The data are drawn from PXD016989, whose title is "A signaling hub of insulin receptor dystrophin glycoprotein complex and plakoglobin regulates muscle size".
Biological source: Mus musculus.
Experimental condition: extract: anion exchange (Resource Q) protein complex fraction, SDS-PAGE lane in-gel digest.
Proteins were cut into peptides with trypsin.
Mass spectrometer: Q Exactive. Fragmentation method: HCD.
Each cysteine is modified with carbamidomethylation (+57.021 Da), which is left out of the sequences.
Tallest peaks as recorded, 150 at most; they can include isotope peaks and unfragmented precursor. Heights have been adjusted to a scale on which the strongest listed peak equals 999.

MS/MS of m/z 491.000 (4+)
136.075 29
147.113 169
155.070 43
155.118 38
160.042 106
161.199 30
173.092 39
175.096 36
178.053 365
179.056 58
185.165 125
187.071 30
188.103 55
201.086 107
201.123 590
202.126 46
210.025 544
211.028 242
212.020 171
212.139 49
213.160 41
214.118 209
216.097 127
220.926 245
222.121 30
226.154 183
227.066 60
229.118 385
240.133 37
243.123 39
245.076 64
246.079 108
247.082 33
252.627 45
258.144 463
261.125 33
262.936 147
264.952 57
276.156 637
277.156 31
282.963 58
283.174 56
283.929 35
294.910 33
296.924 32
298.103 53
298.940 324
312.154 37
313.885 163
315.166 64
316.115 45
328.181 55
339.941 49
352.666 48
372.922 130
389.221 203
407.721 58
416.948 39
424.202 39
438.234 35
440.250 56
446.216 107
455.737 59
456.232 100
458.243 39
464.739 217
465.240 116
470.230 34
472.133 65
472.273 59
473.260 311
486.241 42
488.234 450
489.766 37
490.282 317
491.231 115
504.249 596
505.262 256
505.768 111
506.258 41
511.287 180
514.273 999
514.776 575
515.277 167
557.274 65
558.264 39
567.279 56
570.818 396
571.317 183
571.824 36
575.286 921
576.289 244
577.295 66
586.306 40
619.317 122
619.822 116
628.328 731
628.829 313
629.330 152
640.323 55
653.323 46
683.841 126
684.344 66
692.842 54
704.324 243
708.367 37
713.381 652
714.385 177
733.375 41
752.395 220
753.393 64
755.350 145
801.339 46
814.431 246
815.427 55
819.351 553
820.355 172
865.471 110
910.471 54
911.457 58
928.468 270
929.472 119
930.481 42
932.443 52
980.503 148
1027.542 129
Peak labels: y1 (147.11), y2 (276.16), y4 (488.23), b3 (389.22), b4 (504.25), b4++ (252.63), b5 (575.29), b6 (704.32), b6++ (352.67), b7 (819.35), b8 (932.44), y2-H2O (258.14), y4-H2O (470.23), y9-H2O++ (506.26), b2-CH4SO (212.14), b4-CH4SO (440.25), b4-H2O (486.24), b5-CH4SO (511.29), b5-H2O (557.27), b5-NH3 (558.26), b7-CH4SO (755.35), b7-H2O (801.34), internal-DAE-H2O (298.10), internal-VNT (315.17), internal-DAE (316.12), b5 isotope (576.29), b5 2nd isotope (577.30), b7 isotope (820.36)
Shortlist:
  KM[+15.9949]LDAEDIVNTARPDEK, probability 90%
Modifications: oxidation on M2
Theoretical neutral mass: 1959.9572 Da
Share of listed intensity explained: 29%
Bond coverage: 9 of 16
From protein: Alpha-actinin-4 (Actn4, P57780)
Location: 240-256
Taxon: Mus musculus
Neutral mass: 1959.971 Da
Peptide ends: one end was not made by the enzyme